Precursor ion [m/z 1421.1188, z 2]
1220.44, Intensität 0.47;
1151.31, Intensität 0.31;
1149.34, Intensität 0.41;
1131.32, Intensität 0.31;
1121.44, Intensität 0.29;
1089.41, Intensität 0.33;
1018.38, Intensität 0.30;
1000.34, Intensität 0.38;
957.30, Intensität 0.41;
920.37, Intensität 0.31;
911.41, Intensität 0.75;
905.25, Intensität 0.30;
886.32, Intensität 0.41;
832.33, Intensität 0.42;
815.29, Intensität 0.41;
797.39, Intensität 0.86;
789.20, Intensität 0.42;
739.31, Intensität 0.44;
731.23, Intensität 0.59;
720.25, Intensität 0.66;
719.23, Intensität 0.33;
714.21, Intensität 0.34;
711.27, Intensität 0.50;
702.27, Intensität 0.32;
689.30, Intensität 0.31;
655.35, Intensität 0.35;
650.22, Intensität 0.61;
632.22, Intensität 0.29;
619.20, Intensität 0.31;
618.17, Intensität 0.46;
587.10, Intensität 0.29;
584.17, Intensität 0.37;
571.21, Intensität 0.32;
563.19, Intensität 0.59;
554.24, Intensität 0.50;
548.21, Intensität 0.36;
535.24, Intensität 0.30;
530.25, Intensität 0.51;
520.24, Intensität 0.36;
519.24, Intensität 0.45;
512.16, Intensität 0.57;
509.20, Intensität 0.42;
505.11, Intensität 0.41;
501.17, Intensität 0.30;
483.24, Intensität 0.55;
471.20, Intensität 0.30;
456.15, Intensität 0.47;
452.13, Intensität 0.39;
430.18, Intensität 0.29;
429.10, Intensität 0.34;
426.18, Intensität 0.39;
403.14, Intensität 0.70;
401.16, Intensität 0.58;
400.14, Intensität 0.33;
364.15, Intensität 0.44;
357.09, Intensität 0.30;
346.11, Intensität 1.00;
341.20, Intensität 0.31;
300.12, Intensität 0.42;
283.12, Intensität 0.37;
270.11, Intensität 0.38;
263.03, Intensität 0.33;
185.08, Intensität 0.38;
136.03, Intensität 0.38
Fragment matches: 136.03 [imm(Y)], 300.12 [b3-H2O], 401.16 [b4-H2O], 530.25 [b5-H2O], 548.21 [b5], 587.10 [b6-H2O], 702.27 [b7-H2O], 720.25 [b7], 1220.44 [b12-H2O]
Assignment: MSVTEGDC(+57.02)SSLASEC(+57.02)AGYFDTVIAAIS - low, 60%
Observed mass: 2840.223 Da

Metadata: The sample derives from Trichodesmium erythraeum IMS101. Proteolytic enzyme: trypsin. Note that the instrument was Orbitrap Fusion. Fragment masses are of low resolution, good to about 0.5 m/z.